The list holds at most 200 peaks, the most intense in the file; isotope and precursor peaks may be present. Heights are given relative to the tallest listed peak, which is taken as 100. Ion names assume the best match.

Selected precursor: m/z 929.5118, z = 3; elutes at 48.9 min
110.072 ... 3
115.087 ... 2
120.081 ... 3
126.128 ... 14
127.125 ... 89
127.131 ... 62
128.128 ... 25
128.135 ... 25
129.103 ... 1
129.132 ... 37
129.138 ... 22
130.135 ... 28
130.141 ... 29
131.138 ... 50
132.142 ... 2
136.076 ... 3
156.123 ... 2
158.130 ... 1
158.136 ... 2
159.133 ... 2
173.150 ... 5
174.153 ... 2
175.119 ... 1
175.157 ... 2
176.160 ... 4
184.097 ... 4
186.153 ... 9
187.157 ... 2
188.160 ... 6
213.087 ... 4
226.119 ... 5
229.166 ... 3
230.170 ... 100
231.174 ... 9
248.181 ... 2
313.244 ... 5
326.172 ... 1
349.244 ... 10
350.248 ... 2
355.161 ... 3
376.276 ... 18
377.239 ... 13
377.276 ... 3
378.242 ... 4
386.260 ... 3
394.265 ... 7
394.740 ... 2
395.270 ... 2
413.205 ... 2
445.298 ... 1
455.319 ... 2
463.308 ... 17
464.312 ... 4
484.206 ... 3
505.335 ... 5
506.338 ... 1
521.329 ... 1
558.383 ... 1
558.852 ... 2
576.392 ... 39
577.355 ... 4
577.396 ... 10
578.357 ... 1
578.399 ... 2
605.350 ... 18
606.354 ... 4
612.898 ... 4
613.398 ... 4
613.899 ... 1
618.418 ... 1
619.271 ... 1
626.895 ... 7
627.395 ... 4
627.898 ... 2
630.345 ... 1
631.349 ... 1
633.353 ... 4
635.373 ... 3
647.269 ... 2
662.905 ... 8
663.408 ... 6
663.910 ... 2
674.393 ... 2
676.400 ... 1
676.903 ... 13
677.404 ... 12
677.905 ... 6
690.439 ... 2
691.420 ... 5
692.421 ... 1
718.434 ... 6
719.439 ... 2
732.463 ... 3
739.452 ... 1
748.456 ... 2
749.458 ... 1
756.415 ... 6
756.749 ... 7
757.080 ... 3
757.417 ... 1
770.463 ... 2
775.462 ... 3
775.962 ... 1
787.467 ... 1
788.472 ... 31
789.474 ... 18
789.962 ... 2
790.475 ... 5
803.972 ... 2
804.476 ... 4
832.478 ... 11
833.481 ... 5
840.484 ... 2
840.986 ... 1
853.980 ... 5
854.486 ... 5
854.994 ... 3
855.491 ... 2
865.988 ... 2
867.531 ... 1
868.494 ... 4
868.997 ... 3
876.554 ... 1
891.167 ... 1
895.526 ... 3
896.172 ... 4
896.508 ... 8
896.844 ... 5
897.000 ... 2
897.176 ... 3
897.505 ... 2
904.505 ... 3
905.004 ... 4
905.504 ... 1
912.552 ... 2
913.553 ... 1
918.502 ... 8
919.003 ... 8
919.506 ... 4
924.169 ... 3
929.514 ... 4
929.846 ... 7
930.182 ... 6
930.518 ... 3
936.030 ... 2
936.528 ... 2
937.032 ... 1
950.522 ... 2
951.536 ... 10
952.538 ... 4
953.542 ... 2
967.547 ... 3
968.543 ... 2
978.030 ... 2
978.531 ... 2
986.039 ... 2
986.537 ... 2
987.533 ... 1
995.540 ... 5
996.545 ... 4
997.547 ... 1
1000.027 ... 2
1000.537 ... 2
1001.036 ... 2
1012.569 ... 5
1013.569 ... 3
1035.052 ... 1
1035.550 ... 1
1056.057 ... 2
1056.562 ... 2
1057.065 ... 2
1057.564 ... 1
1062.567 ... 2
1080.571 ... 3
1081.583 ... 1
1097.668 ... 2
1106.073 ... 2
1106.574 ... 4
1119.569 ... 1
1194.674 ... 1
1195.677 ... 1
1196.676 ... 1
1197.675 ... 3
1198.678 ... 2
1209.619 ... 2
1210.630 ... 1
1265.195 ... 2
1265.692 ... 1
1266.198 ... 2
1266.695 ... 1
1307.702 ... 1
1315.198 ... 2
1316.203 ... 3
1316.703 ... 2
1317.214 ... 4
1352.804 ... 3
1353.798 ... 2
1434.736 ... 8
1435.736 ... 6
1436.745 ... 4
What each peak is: 120.081 -> imm. F, 126.128 -> tag reporter, 127.125 -> tag reporter, 127.131 -> tag reporter, 128.128 -> tag reporter, 128.135 -> tag reporter, 129.132 -> tag reporter, 129.138 -> tag reporter, 130.135 -> tag reporter, 130.141 -> tag reporter, 131.138 -> tag reporter, 132.142 -> tag reporter+i, 136.076 -> imm. Y, 213.087 -> PD internal, 226.119 -> PQ internal, 230.170 -> intact tag, 231.174 -> intact tag+i, 326.172 -> PDL internal, 349.244 -> a1, 350.248 -> a1+i, 355.161 -> PQE internal, 376.276 -> y1, 377.239 -> b1, 377.276 -> y1+i, 378.242 -> b1+i, 394.740 -> y5(2+), 413.205 -> PDLS internal, 445.298 -> y2-H2O, 455.319 -> K(+229.16)P internal, 463.308 -> y2, 464.312 -> y2+i, 484.206 -> PQEE internal, 521.329 -> YK(+229.16) internal, 558.383 -> y3-H2O, 576.392 -> y3, 577.355 -> a2, 577.396 -> y3+i, 578.357 -> a2+i, 578.399 -> y3+2i, 605.350 -> b2, 606.354 -> b2+i, 635.373 -> NYK(+229.16) internal, 647.269 -> PQEEY internal, 674.393 -> y4-NH3, 676.903 -> b6(2+), 677.404 -> b6(2+)+i, 677.905 -> b6(2+)+2i, 690.439 -> a3, 691.420 -> y4, 692.421 -> y4+i, 718.434 -> b3, 719.439 -> b3+i, 748.456 -> LNYK(+229.16) internal, 749.458 -> LNYK(+229.16) internal+i, 770.463 -> y5-H2O, 788.472 -> y5, 789.474 -> y5+i, 790.475 -> y5+2i, 832.478 -> b4, 833.481 -> b4+i, 853.980 -> b9(2+), 854.486 -> b9(2+)+i, 854.994 -> b9(2+)+2i, 855.491 -> b9(2+)+3i, 918.502 -> b10(2+), 919.003 -> b10(2+)+i, 919.506 -> b10(2+)+2i, 929.514 -> parent(3+), 929.846 -> parent(3+)+i, 930.182 -> parent(3+)+2i, 930.518 -> parent(3+)+3i, 951.536 -> y6, 952.538 -> y6+i, 953.542 -> y6+2i, 967.547 -> a5, 968.543 -> a5+i, 978.030 -> y12(2+), 978.531 -> y12(2+)+i, 995.540 -> b5, 996.545 -> b5+i, 997.547 -> b5+2i, 1000.027 -> b11(2+), 1000.537 -> b11(2+)+i, 1001.036 -> b11(2+)+2i, 1035.052 -> y13(2+), 1035.550 -> y13(2+)+i, 1062.567 -> y7-H2O, 1080.571 -> y7, 1081.583 -> y7+i, 1106.073 -> b13(2+), 1106.574 -> b13(2+)+i, 1209.619 -> y8, 1210.630 -> y8+i, 1352.804 -> b6, 1353.798 -> b6+i, 1434.736 -> y10, 1435.736 -> y10+i, 1436.745 -> y10+2i
Candidate peptides:
1. (+229.16)-FK(+100.02)LNYK(+229.16)PQEEYPDLSK(+229.16) - probable
Modified residues: a TMT 6/10/11-plex tag on the N-terminus, succinylation on K2, a TMT 6/10/11-plex tag on K6 and a TMT 6/10/11-plex tag on K16
Calculated mass: 2785.5147 Da
Backbone bonds with an ion: 14 of 15

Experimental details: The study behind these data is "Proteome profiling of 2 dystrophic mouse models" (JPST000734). Sample origin: Mus musculus. Conditions of this sample: strain: C57BL/6 background; material: tibialis anterior muscle; health: mixed: healthy and Duchenne muscular dystrophy models; multiplexed genotypes: wild type, mdx, mdx52 (3 mice each); fraction: IEF fraction 45. The peptides result from digestion with trypsin. The mass spectrometer used was Q Exactive, with HCD as the fragmentation method.